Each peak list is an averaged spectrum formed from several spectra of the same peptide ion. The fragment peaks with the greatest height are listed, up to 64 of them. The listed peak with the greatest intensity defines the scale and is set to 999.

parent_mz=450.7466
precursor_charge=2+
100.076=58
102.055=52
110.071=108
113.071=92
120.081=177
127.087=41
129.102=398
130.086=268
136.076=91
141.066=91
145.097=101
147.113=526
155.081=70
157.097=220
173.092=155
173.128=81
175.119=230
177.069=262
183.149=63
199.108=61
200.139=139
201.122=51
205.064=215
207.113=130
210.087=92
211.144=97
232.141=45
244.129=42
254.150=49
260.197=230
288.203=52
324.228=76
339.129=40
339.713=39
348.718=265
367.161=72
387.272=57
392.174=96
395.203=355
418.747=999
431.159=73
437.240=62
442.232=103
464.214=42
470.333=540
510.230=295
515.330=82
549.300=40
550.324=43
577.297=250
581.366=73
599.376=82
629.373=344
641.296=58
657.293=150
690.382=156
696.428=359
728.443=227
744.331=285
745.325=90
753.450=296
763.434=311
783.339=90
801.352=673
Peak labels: 102.055 (imm(E)), 129.102 (y1-H2O), 130.086 (y1-NH3), 141.066 (b2-CH4SO), 147.113 (y1), 177.069 (a2), 205.064 (b2), 260.197 (y2), 324.228 (int(PII)), 339.713 (y6-H2O^2+), 348.718 (y6^2+), 367.161 (b4-CH4SO), 418.747 (precursor-CH4SO^2+), 431.159 (b4), 437.240 (int(PEPI)), 442.232 (precursor-NH3^2+), 464.214 (b5-CH4SO), 470.333 (y4), 550.324 (int(PEPII)), 577.297 (b6-CH4SO), 581.366 (y5-H2O), 599.376 (y5), 641.296 (b6), 690.382 (b7-CH4SO), 696.428 (y6), 753.450 (y7)
Proposed sequence: M(ox)GPEPIIK
Certainty: 99%
Competing matches: none
Explained intensity: 51%
Source protein: Fumarate reductase subunit C (frdC, P0A8Q0)
Protein positions: 104-111
Order not fixed by the main ion series: P5-I6

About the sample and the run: The origin of the sample is Escherichia coli. Fragmentation method: HCD.